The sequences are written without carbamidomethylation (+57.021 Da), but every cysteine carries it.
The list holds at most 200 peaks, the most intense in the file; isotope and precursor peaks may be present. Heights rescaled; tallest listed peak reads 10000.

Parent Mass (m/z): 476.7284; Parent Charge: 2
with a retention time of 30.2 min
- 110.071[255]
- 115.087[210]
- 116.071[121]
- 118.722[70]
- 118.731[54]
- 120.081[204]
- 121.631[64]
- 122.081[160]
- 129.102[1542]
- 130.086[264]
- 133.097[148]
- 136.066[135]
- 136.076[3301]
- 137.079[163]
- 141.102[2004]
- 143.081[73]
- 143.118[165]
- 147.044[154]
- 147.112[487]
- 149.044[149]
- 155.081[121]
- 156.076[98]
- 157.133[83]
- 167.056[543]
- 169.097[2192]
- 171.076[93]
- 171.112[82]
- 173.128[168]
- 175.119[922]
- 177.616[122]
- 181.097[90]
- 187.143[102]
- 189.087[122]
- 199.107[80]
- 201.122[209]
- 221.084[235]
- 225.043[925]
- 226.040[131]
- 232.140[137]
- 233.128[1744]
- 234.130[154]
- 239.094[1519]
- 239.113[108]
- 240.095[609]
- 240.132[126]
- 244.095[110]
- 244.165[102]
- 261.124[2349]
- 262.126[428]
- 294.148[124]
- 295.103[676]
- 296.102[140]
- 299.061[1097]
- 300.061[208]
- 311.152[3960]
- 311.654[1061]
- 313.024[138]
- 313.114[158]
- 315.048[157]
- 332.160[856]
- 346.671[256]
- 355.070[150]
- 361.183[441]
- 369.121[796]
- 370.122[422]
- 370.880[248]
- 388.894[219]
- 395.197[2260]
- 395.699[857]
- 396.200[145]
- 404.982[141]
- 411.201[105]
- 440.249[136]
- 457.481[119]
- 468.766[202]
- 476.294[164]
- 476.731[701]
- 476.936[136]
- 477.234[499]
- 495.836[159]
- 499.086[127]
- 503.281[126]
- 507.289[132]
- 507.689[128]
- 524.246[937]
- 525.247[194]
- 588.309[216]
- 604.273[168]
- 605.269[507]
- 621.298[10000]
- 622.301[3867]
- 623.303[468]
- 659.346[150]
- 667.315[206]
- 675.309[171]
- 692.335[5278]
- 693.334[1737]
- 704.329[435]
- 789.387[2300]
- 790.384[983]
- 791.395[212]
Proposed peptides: {"YPAPYGER": "secure, 99%"}
Formula: C44H61N11O13
Bond coverage: 6 of 7
Protein: Protein PAT1 homolog 1 (PATL1, Q86TB9)
Position in protein: 224-231
Taxon: Homo sapiens
Order taken from the database: G6-E7
Annotation:
621.298	y5
692.335	y6
311.152	y5(2+)
622.301	y5 13C
136.076	immonium Y
261.124	b2
789.387	y7
395.197	y7(2+)
169.097	int. PA
141.102	int. PA-28
233.128	a2
693.334	y6 13C
311.654	y5(2+) 13C
790.384	y7 13C
524.246	y4
175.119	y1
395.699	y7(2+) 13C
332.160	b3
476.731	parent(2+)
477.234	parent(2+) 13C
623.303	y5 13C2
361.183	y3
262.126	b2 13C
346.671	y6(2+)
525.247	y4 13C
675.309	y6-17
604.273	y5-17
137.079	immonium Y 13C
234.130	a2 13C
396.200	y7(2+) 13C2
411.201	b4-18

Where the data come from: The sample originates from Homo sapiens. Proteins were cut into peptides with trypsin. Acquired with HCD fragmentation.